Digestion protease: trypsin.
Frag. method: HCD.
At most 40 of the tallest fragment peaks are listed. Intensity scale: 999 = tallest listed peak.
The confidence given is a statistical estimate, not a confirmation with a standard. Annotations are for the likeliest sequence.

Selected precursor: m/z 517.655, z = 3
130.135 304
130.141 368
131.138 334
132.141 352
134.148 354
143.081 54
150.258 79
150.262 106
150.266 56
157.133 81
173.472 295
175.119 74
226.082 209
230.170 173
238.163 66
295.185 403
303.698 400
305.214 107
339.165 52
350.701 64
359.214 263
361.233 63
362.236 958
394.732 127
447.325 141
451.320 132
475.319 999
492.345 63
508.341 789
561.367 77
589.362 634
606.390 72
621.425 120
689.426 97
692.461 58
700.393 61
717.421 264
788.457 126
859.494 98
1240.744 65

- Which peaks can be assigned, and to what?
  451.320 y1, 508.341 y2, 621.425 y3, 692.461 y4, 362.236 b1, 475.319 b2, 589.362 b3, 717.421 b4, 788.457 b5, 859.494 b6, 700.393 b4-NH3, 447.325 a2, 561.367 a3, 689.426 a4, 143.081 internal AA, 305.214 whole tag

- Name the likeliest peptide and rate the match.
  [iTRAQ8plex]-GLNQAAAIGK[iTRAQ8plex]
Confidence in the match: near certain, 99%

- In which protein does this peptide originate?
  Ribokinase (RBK1, P25332), residues 40 to 49.

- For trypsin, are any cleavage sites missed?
  Missed cleavages: none.

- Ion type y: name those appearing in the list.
  y1, y2, y3 and y4.